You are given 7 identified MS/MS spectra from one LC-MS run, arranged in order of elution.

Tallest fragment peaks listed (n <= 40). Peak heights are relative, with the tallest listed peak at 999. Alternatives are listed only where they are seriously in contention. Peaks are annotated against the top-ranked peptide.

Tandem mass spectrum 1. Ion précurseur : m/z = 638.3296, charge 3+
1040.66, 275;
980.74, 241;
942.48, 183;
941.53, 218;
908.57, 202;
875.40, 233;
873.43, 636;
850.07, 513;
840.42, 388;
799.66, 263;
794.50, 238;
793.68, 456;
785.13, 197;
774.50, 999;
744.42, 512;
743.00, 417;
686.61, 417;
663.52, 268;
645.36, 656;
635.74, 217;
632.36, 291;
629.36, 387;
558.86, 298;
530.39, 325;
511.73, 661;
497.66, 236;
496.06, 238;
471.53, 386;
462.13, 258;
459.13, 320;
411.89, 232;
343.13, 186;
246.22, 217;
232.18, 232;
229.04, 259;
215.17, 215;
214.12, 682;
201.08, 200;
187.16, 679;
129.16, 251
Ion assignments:
| m/z | ion |
|---|---|
| 214.12 | y_2-H2O |
| 232.18 | y_2 |
| 343.13 | y_3-NH3 |
| 459.13 | y_4 |
| 471.53 | b_9 2+ |
| 530.39 | y_5 |
| 632.36 | parent-H2O 3+ |
| 645.36 | y_6 |
| 774.50 | y_7 |
| 840.42 | b_8 |
| 873.43 | y_8 |
| 941.53 | b_9 |
| 1040.66 | b_10 |
Peptide matches:
1. LRAPSEGETVVEDAVQGR, probable, 90%
Mods: none; Error: +1.0 ppm; Explained intensity: 40%; Residues whose order the peaks leave open: L1-E8, V15-Q16, G17-R18

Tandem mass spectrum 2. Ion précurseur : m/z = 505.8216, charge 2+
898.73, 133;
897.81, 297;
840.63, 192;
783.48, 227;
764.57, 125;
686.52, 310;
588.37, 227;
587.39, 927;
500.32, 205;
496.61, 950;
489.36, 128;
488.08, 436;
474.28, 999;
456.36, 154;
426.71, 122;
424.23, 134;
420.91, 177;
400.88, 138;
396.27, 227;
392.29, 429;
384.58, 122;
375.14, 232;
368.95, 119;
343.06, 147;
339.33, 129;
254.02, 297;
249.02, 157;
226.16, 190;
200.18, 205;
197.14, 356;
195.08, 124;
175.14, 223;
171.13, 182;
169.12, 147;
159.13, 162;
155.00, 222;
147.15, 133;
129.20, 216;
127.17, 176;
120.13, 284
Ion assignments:
| m/z | ion |
|---|---|
| 171.13 | b_2 |
| 175.14 | y_1 |
| 200.18 | a_3 |
| 375.14 | y_3 |
| 392.29 | y_7 2+ |
| 396.27 | a_5 |
| 420.91 | y_8 2+ |
| 424.23 | b_5 |
| 456.36 | y_4-H2O |
| 474.28 | y_4 |
| 496.61 | parent-H2O 2+ |
| 587.39 | y_5 |
| 588.37 | y_5 isotope |
| 686.52 | y_6 |
| 783.48 | y_7 |
| 840.63 | y_8 |
Peptide matches:
1. LGGPVIVTVR, secure, 99%
Mods: none; Error: +0.2 ppm; Explained intensity: 56%; Residues whose order the peaks leave open: L1-G2, T8-V9

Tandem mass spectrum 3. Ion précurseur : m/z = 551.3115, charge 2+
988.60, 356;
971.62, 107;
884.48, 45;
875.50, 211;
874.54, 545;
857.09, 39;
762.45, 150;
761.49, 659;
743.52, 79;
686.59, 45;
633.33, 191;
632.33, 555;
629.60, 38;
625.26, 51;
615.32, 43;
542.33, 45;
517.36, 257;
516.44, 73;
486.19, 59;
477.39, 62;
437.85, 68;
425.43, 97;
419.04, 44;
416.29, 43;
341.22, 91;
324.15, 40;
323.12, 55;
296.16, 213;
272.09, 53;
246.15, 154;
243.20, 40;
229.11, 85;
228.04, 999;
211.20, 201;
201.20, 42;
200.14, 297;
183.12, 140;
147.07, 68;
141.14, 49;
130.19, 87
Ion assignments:
| m/z | ion |
|---|---|
| 130.19 | y_1-NH3 |
| 147.07 | y_1 |
| 200.14 | a_2 |
| 211.20 | b_2-NH3 |
| 228.04 | b_2 |
| 246.15 | y_2 |
| 323.12 | b_3-H2O |
| 341.22 | b_3 |
| 416.29 | y_4 |
| 437.85 | y_8 2+ |
| 517.36 | y_5 |
| 542.33 | parent-H2O 2+ |
| 615.32 | y_6-NH3 |
| 632.33 | y_6 |
| 633.33 | y_6 isotope |
| 686.59 | b_6 |
| 761.49 | y_7 |
| 762.45 | y_7 isotope |
| 874.54 | y_8 |
| 875.50 | y_8 isotope |
| 971.62 | y_9-NH3 |
| 988.60 | y_9 |
Peptide matches:
1. INIEDTGIVK, secure, 99%
Mods: none; Error: +0.6 ppm; Explained intensity: 81%; Residues whose order the peaks leave open: G7-I8

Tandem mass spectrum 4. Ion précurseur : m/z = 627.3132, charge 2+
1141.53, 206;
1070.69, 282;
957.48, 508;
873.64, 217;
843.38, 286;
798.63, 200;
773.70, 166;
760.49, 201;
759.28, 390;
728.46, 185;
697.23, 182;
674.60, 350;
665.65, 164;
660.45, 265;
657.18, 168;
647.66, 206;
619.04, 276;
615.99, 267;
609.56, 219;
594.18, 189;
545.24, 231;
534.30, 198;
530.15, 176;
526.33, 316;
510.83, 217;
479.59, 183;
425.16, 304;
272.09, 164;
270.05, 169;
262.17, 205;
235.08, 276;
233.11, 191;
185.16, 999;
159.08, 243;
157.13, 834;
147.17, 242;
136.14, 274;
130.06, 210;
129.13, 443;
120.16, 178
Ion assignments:
| m/z | ion |
|---|---|
| 157.13 | y_1-H2O |
| 235.08 | b_2 |
| 545.24 | y_5 |
| 594.18 | b_5 |
| 660.45 | y_6 |
| 759.28 | y_7 |
Peptide matches:
1. YAM(+15.99)LVDDGVVR, probable, 90%
Mods: oxidation on M3; Error: -0.3 ppm; Explained intensity: 20%; Residues whose order the peaks leave open: Y1-A2, M3-L4, D7-R11

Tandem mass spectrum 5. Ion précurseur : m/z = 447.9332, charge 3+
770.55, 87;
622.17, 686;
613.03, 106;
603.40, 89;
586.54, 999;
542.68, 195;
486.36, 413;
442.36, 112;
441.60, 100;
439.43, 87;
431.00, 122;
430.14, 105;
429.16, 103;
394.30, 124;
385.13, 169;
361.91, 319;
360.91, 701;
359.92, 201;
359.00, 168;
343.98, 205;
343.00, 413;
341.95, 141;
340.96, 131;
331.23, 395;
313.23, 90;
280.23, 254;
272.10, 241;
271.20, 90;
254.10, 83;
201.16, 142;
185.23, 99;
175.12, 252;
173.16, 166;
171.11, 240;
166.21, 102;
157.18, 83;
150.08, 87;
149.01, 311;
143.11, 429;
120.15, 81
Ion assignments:
| m/z | ion |
|---|---|
| 143.11 | a_2 |
| 166.21 | y_2 2+ |
| 171.11 | b_2 |
| 175.12 | y_1 |
| 280.23 | y_4 2+ |
| 313.23 | y_2-H2O |
| 331.23 | y_2 |
| 394.30 | y_6 2+ |
| 429.16 | y_3-NH3 |
| 486.36 | y_8 2+ |
| 586.54 | y_10 2+ |
| 622.17 | y_11 2+ |
Peptide matches:
1. VASLALIDIDRR, secure, 99%
Mods: none; Error: +0.1 ppm; Explained intensity: 46%; Residues whose order the peaks leave open: S3-L4, A5-L6, I7-D8, I9-D10

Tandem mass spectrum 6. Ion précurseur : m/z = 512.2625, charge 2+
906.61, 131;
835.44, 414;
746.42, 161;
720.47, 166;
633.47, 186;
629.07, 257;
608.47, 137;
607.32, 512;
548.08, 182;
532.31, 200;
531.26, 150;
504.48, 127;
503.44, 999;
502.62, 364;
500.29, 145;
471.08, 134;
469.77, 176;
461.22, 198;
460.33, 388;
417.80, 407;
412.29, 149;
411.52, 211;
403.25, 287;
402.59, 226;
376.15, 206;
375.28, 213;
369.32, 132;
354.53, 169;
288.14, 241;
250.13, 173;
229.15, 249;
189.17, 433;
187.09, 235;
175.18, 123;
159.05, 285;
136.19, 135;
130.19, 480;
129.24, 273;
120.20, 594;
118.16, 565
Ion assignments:
| m/z | ion |
|---|---|
| 118.16 | y_1 |
| 120.20 | immonium F |
| 189.17 | y_2 |
| 460.33 | b_4 |
| 503.44 | parent-H2O 2+ |
| 607.32 | b_5 |
| 608.47 | b_5 isotope |
| 720.47 | b_6 |
| 746.42 | y_7-H2O |
| 835.44 | b_7 |
| 906.61 | b_8 |
Peptide matches:
1. KMEAFIDAV, secure, 99%
Mods: none; Error: -0.2 ppm; Explained intensity: 42%; Residues whose order the peaks leave open: K1-A4

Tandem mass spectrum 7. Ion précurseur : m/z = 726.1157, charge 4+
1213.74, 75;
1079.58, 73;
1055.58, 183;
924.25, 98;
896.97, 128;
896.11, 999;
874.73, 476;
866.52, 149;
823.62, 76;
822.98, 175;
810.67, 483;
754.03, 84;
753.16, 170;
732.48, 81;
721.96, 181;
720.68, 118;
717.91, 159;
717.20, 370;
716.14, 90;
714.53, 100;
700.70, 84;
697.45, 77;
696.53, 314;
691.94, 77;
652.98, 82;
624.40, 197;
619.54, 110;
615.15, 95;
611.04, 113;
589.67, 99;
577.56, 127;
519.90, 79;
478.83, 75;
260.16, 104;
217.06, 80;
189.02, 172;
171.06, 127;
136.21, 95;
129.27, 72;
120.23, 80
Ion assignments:
| m/z | ion |
|---|---|
| 120.23 | immonium F |
| 129.27 | y_1-H2O |
| 136.21 | immonium Y |
| 189.02 | a_2 |
| 217.06 | b_2 |
| 260.16 | y_2 |
| 611.04 | y_10 2+ |
| 696.53 | y_12 2+ |
| 721.96 | parent-H2O 4+ |
| 753.16 | y_13 2+ |
| 810.67 | y_14 2+ |
| 874.73 | y_15 2+ |
| 896.11 | y_23 3+ |
| 924.25 | y_16 2+ |
| 1055.58 | b_9 |
Peptide matches:
1. SEGYIRDYAVQDLGNGRTEFQIELK, probable, 90%
Mods: none; Error: +1.1 ppm; Explained intensity: 55%; Residues whose order the peaks leave open: S1-E2, G3-A9, G14-N15, G16-E23, L24-K25

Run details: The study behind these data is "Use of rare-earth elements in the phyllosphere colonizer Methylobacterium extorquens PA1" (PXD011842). Material from Methylorubrum extorquens PA1 was analysed. Sample details: strain: PA1; material: bacterial cells; setting: in planta (Arabidopsis thaliana phyllosphere). Peptides were generated by digestion with trypsin. Fragmentation was carried out by HCD, with Orbitrap Fusion as the instrument. Fragments were measured at unit resolution, so match them within 0.5 m/z.